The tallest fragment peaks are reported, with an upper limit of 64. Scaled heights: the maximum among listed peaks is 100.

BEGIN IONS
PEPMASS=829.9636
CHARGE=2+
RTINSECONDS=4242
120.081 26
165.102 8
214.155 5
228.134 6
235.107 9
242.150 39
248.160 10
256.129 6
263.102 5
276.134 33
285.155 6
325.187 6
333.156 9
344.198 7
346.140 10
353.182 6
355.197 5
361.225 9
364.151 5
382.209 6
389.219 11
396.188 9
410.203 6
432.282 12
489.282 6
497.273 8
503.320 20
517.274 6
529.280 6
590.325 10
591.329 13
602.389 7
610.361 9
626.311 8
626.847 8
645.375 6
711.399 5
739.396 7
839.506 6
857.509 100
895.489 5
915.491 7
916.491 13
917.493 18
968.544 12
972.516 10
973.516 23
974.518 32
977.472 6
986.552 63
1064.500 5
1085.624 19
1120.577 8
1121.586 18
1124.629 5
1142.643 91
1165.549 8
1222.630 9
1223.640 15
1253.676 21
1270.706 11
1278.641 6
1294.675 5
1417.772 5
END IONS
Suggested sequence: AGIFQGVEPSAVAALTK, probability 90%
Molecular formula: C75H123N19O23
Calculated mass: 1657.9039 Da
Backbone bonds with an ion: 10 of 16
Observed mass: 1657.913 Da
Residues whose order the peaks leave open: A1-I3, P9-A11, A14-L15, T16-K17
Peaks accounted for: {"857.509": "y9", "1142.643": "y12", "986.552": "y10", "242.150": "b3", "276.134": "internal-FQ", "120.081": "immonium F", "1253.676": "y13-NH3", "503.320": "y5", "1085.624": "y11", "432.282": "y4", "968.544": "y10-H2O", "389.219": "b4", "1270.706": "y13", "248.160": "y2", "361.225": "a4", "333.156": "internal-FQG", "497.273": "internal-PSAVAA", "626.847": "y13-H2O^2", "602.389": "y6", "517.274": "b5", "256.129": "internal-PSA", "489.282": "a5", "839.506": "y9-H2O", "285.155": "internal-QGV", "355.197": "internal-PSAV", "1417.772": "y14", "214.155": "a3", "1124.629": "y12-H2O"}

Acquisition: Protein cleavage by trypsin. For these measurements the instrument was Q Exactive and fragmentation was done by HCD.